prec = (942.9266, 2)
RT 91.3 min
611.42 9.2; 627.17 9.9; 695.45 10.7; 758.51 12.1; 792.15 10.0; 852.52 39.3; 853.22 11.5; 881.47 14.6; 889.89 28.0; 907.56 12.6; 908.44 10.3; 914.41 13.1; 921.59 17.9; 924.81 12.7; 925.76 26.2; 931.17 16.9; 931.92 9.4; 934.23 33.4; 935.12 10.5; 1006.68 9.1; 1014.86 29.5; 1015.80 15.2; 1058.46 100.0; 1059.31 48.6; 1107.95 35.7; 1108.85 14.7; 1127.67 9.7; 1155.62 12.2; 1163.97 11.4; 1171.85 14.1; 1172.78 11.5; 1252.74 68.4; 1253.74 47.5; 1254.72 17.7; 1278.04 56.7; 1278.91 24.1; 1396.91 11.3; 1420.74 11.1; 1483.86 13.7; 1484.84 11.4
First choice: C(+71.04)QVSGSPPHYFYWSR
Match confidence: 0.70
Observed mass: 1883.839 Da
Peak annotations: y4 = 611.42; y5 = 758.51; y6 = 921.59; y7 = 1058.46; y8 = 1155.62; y9 = 1252.74; y9^2 = 627.17; y11 = 1396.91; y12 = 1483.86; y13^2 = 792.15; b10 = 1127.67; b12-NH3 = 1420.74; parent-H2O^2 = 934.23; y7 isotope = 1059.31; y9 isotope = 1253.74; y12 isotope = 1484.84

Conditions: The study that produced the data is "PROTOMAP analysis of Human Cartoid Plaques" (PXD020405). The sample originates from Homo sapiens. Sample conditions: material: carotid atherosclerotic plaque tissue; clinical group: carotid atherosclerosis; method: SDS-PAGE in-gel tryptic digest, label-free LC-MS/MS; fraction: gel band 2. Enzyme used for proteolysis: trypsin. Fragmentation mode: CID. Fragment m/z values are accurate only to about 0.5.